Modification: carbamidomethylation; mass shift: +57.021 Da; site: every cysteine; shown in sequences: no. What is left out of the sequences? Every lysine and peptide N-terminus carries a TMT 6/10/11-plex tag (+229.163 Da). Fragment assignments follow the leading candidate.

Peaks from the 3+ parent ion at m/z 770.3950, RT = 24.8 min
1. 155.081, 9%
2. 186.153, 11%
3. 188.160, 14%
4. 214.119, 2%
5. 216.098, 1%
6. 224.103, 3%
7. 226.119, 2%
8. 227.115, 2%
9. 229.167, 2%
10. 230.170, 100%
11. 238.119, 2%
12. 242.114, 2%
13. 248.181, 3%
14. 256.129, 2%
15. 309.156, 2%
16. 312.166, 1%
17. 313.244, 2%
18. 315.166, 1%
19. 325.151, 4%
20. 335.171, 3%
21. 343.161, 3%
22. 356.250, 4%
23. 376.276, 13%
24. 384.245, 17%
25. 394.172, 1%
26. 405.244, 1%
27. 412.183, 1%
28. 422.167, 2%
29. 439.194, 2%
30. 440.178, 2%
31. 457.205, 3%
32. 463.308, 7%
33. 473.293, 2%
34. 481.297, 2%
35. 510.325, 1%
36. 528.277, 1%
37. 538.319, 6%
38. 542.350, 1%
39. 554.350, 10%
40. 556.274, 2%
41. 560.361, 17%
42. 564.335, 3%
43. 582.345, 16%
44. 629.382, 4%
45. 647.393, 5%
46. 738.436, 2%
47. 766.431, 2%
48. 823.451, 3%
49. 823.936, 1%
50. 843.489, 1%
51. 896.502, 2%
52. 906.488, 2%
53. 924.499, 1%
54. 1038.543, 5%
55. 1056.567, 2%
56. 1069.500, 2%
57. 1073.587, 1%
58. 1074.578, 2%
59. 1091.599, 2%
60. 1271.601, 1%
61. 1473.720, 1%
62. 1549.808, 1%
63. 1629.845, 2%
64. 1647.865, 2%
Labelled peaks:
y1: 376.276
y2: 463.308
y3: 560.361
y4: 647.393
b2: 384.245
b3: 481.297
b4: 582.345
b6: 766.431
b7: 823.451
b8: 924.499
b9: 1038.543
y3-H2O: 542.350
y4-H2O: 629.382
y6-NH3: 843.489
y9-H3PO4: 1073.587
b4-H2O: 564.335
b8-H2O: 906.488
a2: 356.250
a4: 554.350
a6: 738.436
a8: 896.502
int PSG-H2O: 224.103
int GPT-H2O: 238.119
int PSG: 242.114
int GPT: 256.129
int TNV: 315.166
int TPSG: 343.161
int PSGTN: 457.205
int PSGTNV: 556.274
intact tag: 230.170
Candidate: PGPTPSGTNVGSS[+79.9663]GRSPSK via the M+1 peak
Est. probability: 50%
Could also be: PGPTPSGTNVGS[+79.9663]SGRSPSK via the M+1 peak [40%]
Localization is not certain.
From protein: Protein transport protein Sec61 subunit beta (SEC61B, P60468) | Location: 2-20

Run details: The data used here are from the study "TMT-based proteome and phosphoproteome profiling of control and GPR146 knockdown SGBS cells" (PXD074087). Sample origin: Homo sapiens. Recorded for this sample: strain: SGBS; material: preadipocyte cells; extract: TiO2-enriched phosphopeptides; multiplexed conditions: control and GPR146 knockdown, 3 replicates each. The digest was prepared with trypsin. Instrument: Orbitrap Fusion Lumos, HCD.